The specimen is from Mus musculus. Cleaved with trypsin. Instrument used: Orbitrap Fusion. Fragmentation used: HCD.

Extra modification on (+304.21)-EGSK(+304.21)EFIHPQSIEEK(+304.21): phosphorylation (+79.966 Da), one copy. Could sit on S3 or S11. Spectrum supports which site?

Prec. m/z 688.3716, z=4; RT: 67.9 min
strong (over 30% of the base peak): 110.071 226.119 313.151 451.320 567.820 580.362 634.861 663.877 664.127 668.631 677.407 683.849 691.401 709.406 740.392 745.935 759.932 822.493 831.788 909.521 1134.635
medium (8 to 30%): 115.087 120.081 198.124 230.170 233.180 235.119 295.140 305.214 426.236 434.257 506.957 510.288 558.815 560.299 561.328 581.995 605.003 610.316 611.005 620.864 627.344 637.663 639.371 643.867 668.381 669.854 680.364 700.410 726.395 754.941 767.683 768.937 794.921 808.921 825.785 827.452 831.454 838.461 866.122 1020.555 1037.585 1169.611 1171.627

Looking at y7²⁺ at 567.820, y5 at 909.521 and y7 at 1134.635, the match is with S3, not with S11. The site turns out to be S3: (+304.21)-EGS(+79.97)K(+304.21)EFIHPQSIEEK(+304.21).

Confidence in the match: 99%
Fragment matches:
mz,ion
110.071,H immonium
120.081,F immonium
198.124,int. PQ-CO
226.119,int. PQ
235.119,int. HP
295.140,int. PQS-H2O
305.214,intact tag
313.151,int. PQS
426.236,int. PQSI
434.257,b1
451.320,y1
510.288,y6-H2O²⁺
558.815,y7-H2O²⁺
560.299,b3-H3PO4
561.328,b5-H3PO4²⁺
567.820,y7²⁺
580.362,y2
610.316,b5²⁺
627.344,y8-H2O²⁺
634.861,b6-H3PO4²⁺
663.877,precursor-H3PO4⁴⁺
664.127,precursor-H3PO4⁴⁺+i
683.849,b6²⁺
691.401,y3-H2O
709.406,y3
740.392,b7²⁺
759.932,b8-H3PO4²⁺
808.921,b8²⁺
822.493,y4
909.521,y5
1020.555,y6-NH3
1037.585,y6
1134.635,y7